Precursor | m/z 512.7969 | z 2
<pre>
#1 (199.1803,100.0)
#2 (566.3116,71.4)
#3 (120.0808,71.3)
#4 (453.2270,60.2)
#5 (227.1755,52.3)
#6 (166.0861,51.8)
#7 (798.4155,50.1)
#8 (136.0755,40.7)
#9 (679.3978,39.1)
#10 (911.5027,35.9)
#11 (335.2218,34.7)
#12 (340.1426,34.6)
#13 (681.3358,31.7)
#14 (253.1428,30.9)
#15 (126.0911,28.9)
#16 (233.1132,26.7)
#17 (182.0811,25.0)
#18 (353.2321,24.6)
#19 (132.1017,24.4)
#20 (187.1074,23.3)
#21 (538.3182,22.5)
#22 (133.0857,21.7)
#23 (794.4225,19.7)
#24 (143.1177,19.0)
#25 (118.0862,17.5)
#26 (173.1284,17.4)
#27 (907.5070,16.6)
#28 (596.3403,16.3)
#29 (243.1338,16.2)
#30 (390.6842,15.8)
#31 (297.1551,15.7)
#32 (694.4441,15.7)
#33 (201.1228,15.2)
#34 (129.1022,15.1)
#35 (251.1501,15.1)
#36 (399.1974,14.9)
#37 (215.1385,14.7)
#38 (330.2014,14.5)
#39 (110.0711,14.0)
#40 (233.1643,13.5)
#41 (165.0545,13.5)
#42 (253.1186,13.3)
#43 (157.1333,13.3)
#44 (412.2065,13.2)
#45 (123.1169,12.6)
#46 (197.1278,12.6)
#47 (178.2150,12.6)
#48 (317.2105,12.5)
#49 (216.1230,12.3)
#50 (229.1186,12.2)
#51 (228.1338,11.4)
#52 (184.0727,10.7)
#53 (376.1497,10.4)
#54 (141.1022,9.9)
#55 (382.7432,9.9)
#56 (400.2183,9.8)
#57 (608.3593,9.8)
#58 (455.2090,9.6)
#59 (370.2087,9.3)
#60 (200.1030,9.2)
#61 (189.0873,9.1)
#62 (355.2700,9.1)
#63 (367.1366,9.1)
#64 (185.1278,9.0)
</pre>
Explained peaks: 118.0862: y1; 233.1132: y2; 596.3403: y5; 798.4155: y7; 911.5027: y8; 227.1755: b2; 566.3116: b5; 679.3978: b6; 907.5070: b8; 199.1803: a2; 538.3182: a5; 340.1426: internal-AMH; 453.2270: internal-LAMH; 110.0711: H immonium
ID: ILAMHLIDV
Est. probability: 0.99
Mods: none; Formula: C47H81N11O12S; Monoisotopic mass: 1023.5787 Da; Precursor mass error: +0.5 ppm; Share of listed intensity explained: 38%; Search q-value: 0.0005; Taxon: Homo sapiens; Precursor neutral mass: 1023.579 Da; Order not fixed by the main ion series: A3-M4

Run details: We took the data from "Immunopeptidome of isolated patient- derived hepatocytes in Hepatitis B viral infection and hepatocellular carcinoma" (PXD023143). Organism of origin: Homo sapiens. Sample details: extract: HLA-I bound peptides (immunoprecipitation). Enzyme field: none; sample not digested. The mass spectrometer used was Orbitrap Fusion Lumos, with HCD as the fragmentation method.